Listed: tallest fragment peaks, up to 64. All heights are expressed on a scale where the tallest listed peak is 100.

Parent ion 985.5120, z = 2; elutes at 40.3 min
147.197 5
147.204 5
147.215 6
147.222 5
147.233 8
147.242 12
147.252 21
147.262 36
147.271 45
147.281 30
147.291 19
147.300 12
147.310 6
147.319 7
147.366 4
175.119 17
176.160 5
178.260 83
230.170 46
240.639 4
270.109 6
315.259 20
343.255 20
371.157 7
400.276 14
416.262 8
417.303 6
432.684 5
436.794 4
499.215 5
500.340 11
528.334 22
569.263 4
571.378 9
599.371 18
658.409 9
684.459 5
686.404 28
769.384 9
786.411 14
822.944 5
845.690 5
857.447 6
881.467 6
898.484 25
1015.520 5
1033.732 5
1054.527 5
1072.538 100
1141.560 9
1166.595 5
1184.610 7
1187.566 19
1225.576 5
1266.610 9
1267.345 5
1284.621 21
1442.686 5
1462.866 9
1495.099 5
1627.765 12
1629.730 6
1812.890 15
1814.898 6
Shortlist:
- [TMT6plex]-IGQASPDGASAPSGEQLR (high)
Calculated monoisotopic mass: 1969.0068 Da
Backbone bonds with an ion: 12 of 17
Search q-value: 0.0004
Measured neutral mass: 1969.009 Da
Annotated peaks: y1 = 175.12, cleaved tag = 230.17, PDG internal = 270.11, a1 = 315.26, b1 = 343.26, ASPD internal = 371.16, b2 = 400.28, y3 = 416.26, PSGEQ internal = 499.22, a3 = 500.34, b3 = 528.33, a4 = 571.38, b4 = 599.37, a5 = 658.41, b5 = 686.40, y7-NH3 = 769.38, y7 = 786.41, y8 = 857.45, b7 = 898.48, y10 = 1015.52, y11-H2O = 1054.53, y11 = 1072.54, b11-H2O = 1166.60, b11 = 1184.61, y12 = 1187.57, y13-H2O = 1266.61, y13 = 1284.62, y15 = 1442.69, y17 = 1627.77

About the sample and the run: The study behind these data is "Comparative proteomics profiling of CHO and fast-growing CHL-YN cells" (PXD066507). Sampled organism(s): Cricetulus griseus. Experimental condition: tmt channels: CHO-K1-IgG cells, CHL-YN-IgG cells, lung tissue (triplicates); fraction: 23. The proteins had been digested by trypsin. Instrument = Orbitrap Fusion Lumos; fragmentation = HCD.